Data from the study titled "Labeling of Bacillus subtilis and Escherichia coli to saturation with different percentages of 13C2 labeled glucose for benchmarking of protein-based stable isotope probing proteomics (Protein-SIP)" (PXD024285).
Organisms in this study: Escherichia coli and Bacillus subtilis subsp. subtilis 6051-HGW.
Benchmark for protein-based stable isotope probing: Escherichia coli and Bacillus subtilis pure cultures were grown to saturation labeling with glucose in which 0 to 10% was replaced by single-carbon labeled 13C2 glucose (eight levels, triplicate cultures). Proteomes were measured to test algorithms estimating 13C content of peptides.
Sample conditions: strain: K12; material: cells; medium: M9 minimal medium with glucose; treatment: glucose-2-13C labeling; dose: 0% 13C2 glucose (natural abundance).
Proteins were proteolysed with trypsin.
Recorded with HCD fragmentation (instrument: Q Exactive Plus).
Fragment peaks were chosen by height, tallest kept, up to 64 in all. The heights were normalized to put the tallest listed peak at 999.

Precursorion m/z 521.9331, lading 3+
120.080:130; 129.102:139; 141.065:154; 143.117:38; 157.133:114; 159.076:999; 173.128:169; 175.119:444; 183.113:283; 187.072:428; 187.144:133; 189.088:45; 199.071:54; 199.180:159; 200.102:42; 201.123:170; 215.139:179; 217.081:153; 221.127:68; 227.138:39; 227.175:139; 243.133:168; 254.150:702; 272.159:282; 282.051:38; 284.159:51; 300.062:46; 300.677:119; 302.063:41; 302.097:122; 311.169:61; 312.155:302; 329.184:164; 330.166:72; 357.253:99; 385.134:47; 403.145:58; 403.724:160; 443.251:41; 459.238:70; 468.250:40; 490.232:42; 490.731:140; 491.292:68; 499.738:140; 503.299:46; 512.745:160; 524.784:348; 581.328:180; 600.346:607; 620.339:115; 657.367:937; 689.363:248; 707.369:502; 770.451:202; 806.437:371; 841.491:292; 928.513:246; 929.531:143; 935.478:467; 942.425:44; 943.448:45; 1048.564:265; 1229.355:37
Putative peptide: DADTLLEVSETSKR
Estimated confidence: very strong, 99%
Modifications: none
Molecular formula: C64H110N18O27
Precursor mass error: -0.8 ppm
Share of listed intensity explained: 43%
Bond coverage: 10 of 13
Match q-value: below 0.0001
Source protein: Pantothenate synthetase (panC, Q8X930)
Position in protein: 247-260
Neutral mass: 1562.777 Da
Order not fixed by the main ion series: D1-A2, T11-K13
Peaks accounted for:
y1+ +R	175.119
y4+ +TSK	491.292
y5+ +E	620.339
y6+ +S	707.369
y7+ +V	806.437
y7++	403.724
y8+ +E	935.478
y8++	468.250
y9+ +L	1048.564
y9++	524.784
y10++ +L	581.328
y12++ +DT	689.363
b2+ +DA	187.072
b3+ +D	302.097
b4+ +T	403.145
y8-H2O++	459.238
b4-H2O+	385.134
a2+	159.076
int. DTL-H2O	312.155
int. DTL	330.166
int. DTLL	443.251
Likely interfering peptide: ISALGPGGLTR, charge 2, m/z 521.31; its peaks: b2+ 201.123, b3+ 272.159, y6+ 600.346, y7+ 657.367, y8+ 770.451, y9+ 841.491